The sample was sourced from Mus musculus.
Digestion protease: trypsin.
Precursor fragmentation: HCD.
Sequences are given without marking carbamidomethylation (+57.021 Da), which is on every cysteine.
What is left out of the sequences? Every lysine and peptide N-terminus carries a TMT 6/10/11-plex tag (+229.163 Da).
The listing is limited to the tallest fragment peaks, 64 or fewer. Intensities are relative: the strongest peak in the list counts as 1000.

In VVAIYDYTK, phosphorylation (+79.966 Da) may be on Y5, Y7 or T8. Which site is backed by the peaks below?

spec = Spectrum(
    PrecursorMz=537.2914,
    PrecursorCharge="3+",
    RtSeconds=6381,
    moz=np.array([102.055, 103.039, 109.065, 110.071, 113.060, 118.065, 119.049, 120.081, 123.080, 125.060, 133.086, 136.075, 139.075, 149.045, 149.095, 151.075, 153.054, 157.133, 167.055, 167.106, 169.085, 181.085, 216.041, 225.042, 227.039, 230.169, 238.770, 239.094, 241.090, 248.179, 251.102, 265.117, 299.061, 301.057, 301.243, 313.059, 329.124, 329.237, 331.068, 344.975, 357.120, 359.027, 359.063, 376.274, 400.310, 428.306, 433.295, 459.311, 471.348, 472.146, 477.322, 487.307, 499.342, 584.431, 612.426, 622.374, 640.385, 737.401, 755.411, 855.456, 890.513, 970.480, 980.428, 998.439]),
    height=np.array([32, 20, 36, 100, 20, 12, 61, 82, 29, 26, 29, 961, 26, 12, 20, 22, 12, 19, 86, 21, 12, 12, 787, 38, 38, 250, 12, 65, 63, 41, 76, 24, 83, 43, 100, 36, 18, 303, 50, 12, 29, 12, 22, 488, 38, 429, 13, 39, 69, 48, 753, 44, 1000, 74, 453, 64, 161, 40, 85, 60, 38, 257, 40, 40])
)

Take y3 at 640.385, y4 at 755.411 and b6 at 970.480: this evidence fits Y5 and not Y7. What is seen for y2 at 477.322, y3 at 640.385 and b6 at 970.480 fits Y5 and does not fit T8. The modification is assigned to Y5: VVAIY[+79.9663]DYTK.

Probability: 99%
Fragment ions: imm. Y at 136.075, imm. Y(ph) at 216.041, tag ion at 230.169, internal YT at 265.117, a1 at 301.243, internal IY[+79.9663]-CO at 329.124, b1 at 329.237, internal Y[+79.9663]D-CO at 331.068, internal IY[+79.9663] at 357.120, internal Y[+79.9663]D at 359.063, y1 at 376.274, a2 at 400.310, b2 at 428.306, y2-H2O at 459.311, a3 at 471.348, internal IY[+79.9663]D at 472.146, y2 at 477.322, b3 at 499.342, a4 at 584.431, b4 at 612.426, y3-H2O at 622.374, y3 at 640.385, y4-H2O at 737.401, y4 at 755.411, b5 at 855.456, b6 at 970.480, y5-H2O at 980.428, y5 at 998.439